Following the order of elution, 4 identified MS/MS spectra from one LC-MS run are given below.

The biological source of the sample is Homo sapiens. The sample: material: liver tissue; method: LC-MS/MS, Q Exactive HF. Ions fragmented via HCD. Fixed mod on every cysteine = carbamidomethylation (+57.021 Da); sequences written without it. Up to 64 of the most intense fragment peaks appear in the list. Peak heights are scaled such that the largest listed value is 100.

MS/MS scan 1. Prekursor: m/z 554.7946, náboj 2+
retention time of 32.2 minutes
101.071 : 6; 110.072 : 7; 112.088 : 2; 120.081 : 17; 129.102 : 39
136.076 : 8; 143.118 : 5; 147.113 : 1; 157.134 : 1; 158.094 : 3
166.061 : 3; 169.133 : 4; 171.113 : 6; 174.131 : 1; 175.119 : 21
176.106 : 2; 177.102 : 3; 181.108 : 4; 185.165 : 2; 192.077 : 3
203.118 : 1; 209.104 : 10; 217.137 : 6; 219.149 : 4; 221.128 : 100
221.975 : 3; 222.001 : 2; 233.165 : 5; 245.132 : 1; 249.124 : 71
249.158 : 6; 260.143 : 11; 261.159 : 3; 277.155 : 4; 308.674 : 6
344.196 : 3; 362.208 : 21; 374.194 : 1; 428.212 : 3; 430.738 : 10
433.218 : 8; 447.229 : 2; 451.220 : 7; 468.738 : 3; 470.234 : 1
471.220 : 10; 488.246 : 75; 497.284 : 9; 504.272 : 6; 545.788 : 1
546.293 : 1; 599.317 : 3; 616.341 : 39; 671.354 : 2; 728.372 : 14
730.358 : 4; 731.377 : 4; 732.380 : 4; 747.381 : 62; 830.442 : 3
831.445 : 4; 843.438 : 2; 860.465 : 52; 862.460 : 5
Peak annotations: 175.119 y(1) +R, 488.246 y(4) +PSE, 616.341 y(5) +K, 308.674 y(5)²⁺, 747.381 y(6) +M, 374.194 y(6)²⁺, 860.465 y(7) +L, 430.738 y(7)²⁺, 504.272 y(8)²⁺ +F, 249.124 b(2) +TF, 362.208 b(3) +L, 158.094 y(1)-NH3, 470.234 y(4)-H2O, 471.220 y(4)-NH3, 599.317 y(5)-NH3, 730.358 y(6)-NH3, 843.438 y(7)-NH3, 344.196 b(3)-H2O, 221.128 a(2), 545.788 precursor-H2O²⁺, 217.137 LM-CO internal, 233.165 FL-CO internal, 245.132 LM internal, 260.143 MK internal, 261.159 FL internal, 112.088 R-NH3 immonium, 120.081 F immonium, 546.293 precursor-H2O²⁺ isotope
Putative IDs:
1) TFLMKPSER	firm, 99%
Chemical formula: C49H81N13O14S | Share of listed intensity explained: 74% | Observed mass: 1107.575 Da

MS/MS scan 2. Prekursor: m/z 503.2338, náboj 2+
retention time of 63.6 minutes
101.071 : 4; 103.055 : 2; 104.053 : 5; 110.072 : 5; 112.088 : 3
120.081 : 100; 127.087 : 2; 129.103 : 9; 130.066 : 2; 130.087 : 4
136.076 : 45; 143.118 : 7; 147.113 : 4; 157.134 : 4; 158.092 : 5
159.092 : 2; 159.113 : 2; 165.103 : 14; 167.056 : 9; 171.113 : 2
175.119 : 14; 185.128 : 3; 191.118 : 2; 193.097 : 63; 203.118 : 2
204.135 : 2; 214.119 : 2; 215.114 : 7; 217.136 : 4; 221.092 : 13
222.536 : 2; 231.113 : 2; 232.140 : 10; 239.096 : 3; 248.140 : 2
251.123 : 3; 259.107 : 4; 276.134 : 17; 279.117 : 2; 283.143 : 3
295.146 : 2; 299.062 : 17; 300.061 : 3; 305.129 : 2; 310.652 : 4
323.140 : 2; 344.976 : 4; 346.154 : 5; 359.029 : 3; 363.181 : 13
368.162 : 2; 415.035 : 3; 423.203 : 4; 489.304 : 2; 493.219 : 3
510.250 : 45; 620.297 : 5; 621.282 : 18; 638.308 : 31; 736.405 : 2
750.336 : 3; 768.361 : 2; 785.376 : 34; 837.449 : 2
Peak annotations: 175.119 y(1) +R, 232.140 y(2) +G, 363.181 y(3) +M, 510.250 y(4) +F, 638.308 y(5) +Q, 785.376 y(6) +F, 221.092 b(2) +GY, 368.162 b(3) +F, 158.092 y(1)-NH3, 215.114 y(2)-NH3, 346.154 y(3)-NH3, 493.219 y(4)-NH3, 621.282 y(5)-NH3, 193.097 a(2), 248.140 FQ-CO internal, 251.123 FM-CO internal, 276.134 FQ internal, 279.117 FM internal, 423.203 FQF internal, 101.071 Q immonium, 104.053 M immonium, 112.088 R-NH3 immonium, 120.081 F immonium, 136.076 Y immonium
Putative IDs:
1) GYFQFMGR	firm, 99%
Chemical formula: C47H64N12O11S | Share of listed intensity explained: 74% | Observed mass: 1004.453 Da

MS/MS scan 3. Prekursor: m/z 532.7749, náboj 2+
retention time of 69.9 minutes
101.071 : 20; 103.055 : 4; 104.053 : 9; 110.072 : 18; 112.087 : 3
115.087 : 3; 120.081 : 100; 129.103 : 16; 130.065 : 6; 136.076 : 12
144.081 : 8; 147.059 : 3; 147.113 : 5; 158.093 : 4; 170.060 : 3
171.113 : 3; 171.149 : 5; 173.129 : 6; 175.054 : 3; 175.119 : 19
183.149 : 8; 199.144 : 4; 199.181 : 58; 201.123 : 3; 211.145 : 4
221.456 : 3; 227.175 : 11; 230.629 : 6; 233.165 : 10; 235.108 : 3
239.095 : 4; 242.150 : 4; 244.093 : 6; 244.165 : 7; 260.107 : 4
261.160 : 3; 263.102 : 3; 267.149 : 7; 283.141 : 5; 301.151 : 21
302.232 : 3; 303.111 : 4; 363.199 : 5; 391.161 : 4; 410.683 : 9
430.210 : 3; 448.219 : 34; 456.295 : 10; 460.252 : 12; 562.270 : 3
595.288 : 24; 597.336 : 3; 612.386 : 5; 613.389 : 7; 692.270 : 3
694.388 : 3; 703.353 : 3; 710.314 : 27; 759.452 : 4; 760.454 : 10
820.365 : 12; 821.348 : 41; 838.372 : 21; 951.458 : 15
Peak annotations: 175.119 y(1) +R, 448.219 y(3) +WS, 595.288 y(4) +F, 710.314 y(5) +D, 838.372 y(6) +Q, 951.458 y(7) +L, 227.175 b(2) +LL, 158.093 y(1)-NH3, 430.210 y(3)-H2O, 820.365 y(6)-H2O, 821.348 y(6)-NH3, 410.683 y(6)-H2O²⁺, 199.181 a(2), 120.081 F immonium
Putative IDs:
1) LLQDFWSR	good, 90%
Chemical formula: C50H73N13O13 | Share of listed intensity explained: 55% | Observed mass: 1063.535 Da

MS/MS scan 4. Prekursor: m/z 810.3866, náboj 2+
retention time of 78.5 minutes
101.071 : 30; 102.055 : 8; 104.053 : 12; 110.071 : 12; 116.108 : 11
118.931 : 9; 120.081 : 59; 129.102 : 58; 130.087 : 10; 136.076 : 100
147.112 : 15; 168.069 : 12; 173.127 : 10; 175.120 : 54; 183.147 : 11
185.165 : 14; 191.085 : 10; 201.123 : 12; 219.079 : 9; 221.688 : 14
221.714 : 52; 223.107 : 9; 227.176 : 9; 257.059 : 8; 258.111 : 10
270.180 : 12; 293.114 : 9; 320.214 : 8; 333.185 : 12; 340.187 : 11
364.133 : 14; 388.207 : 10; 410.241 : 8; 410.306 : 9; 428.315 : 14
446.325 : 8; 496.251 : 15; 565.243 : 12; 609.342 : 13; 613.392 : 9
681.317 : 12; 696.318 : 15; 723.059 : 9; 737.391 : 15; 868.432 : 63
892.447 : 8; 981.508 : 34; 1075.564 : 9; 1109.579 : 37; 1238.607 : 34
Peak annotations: 175.120 y(1) +R, 333.185 y(3) +SA, 496.251 y(4) +Y, 609.342 y(5) +L, 737.391 y(6) +Q, 868.432 y(7) +M, 981.508 y(8) +L, 1109.579 y(9) +Q, 1238.607 y(10) +E, 219.079 b(2) +MS, 364.133 b(3)-H2O, 191.085 a(2), 293.114 YE internal, 101.071 Q immonium, 102.055 E immonium, 104.053 M immonium, 136.076 Y immonium
Putative IDs:
1) MSYEQLMQLYSAR	good, 90%
Chemical formula: C70H110N18O22S2 | Share of listed intensity explained: 49% | Observed mass: 1618.759 Da